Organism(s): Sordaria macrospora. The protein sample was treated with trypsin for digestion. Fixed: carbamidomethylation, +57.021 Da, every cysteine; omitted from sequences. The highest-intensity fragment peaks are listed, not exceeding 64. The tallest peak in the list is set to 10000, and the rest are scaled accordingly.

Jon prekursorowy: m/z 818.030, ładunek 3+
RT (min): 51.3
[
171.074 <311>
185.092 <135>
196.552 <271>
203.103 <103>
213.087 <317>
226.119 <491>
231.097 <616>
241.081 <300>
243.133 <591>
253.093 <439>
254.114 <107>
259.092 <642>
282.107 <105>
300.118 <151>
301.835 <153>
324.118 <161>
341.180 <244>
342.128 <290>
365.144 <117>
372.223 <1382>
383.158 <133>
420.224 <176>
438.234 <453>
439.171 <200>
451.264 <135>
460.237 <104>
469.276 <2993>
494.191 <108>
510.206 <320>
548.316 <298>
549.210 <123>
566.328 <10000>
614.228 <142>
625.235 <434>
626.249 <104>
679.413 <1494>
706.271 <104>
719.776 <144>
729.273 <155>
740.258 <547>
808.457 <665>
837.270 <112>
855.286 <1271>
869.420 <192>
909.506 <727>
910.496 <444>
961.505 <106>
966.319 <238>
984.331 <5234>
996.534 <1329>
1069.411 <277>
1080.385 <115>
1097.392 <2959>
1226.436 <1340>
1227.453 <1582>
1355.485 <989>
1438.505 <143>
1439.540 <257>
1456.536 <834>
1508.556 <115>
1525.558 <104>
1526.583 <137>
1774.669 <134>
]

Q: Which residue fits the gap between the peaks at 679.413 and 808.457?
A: A gap of 129.044 fits glutamate (E), residue mass 129.043.

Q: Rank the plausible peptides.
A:
* HDWADDDELEETSTELPPPQK [near certain, 99%]

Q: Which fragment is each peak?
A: 372.223 y3 +PQK, 469.276 y4 +P, 566.328 y5 +P, 679.413 y6 +L, 808.457 y7 +E, 909.506 y8 +T, 996.534 y9 +S, 253.093 b2 +HD, 439.171 b3 +W, 510.206 b4 +A, 625.235 b5 +D, 740.258 b6 +D, 855.286 b7 +D, 984.331 b8 +E, 549.210 b9²⁺ +L, 1456.536 b12 +EET, 451.264 y4-H2O, 837.270 b7-H2O, 966.319 b8-H2O, 719.776 b12-H2O²⁺, 1525.558 b13-H2O, 203.103 int ET-CO, 213.087 int ET-H2O, 226.119 int PQ, 231.097 int ET, 241.081 int EE-H2O, 243.133 int EL, 259.092 int EE, 420.224 int PPPQ

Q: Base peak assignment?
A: It is y5 at m/z 566.328: the last 5 residues (PPPQK), charge 1+.

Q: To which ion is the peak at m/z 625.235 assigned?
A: The peak at m/z 625.235 comes from b5, that is, the first 5 residues (HDWAD), charge 1+.

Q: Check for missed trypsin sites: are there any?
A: The peptide contains none.

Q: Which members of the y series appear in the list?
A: y3, y4, y5, y6, y7, y8 and y9.